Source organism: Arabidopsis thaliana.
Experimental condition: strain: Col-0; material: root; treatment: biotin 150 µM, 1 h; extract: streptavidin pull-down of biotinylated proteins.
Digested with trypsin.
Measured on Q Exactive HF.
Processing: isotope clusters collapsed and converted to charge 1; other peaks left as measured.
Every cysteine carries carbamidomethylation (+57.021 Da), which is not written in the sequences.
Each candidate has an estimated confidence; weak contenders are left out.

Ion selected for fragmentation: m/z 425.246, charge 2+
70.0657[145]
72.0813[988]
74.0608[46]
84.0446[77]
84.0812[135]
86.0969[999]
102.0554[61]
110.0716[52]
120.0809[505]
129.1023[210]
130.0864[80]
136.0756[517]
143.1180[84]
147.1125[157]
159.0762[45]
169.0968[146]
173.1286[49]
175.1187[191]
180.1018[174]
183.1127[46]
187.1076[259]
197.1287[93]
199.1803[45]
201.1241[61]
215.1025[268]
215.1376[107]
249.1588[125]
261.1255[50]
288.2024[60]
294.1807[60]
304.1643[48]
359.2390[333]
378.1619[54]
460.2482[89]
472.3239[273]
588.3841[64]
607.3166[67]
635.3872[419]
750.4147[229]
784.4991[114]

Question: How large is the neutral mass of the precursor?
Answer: 848.477 Da; that is (m/z − 1.00728) times 2.

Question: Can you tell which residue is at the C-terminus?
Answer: Arginine, i.e. R.

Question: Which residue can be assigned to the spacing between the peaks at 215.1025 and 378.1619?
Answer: The peaks are 163.0594 apart, matching tyrosine (Y) with residue mass 163.0633.

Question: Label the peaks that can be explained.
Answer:
y1 +R: 175.1187
y2 +L: 288.2024
y3 +A: 359.2390
y4 +L: 472.3239
y5 +Y: 635.3872
y6 +D: 750.4147
b2 +VD: 215.1025
b3 +Y: 378.1619
a2: 187.1076
V immonium: 72.0813
L/I immonium: 86.0969
Y immonium: 136.0756

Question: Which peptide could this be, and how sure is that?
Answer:
1. VDYLALR (confident, 99%)

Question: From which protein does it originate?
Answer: MLO-like protein 2 (MLO2, Q9SXB6), residues 252 to 258 (not unique: other genes encoding it, 1).

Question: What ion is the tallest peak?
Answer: The ion L/I immonium accounts for m/z 86.0969: the immonium ion of leucine or isoleucine.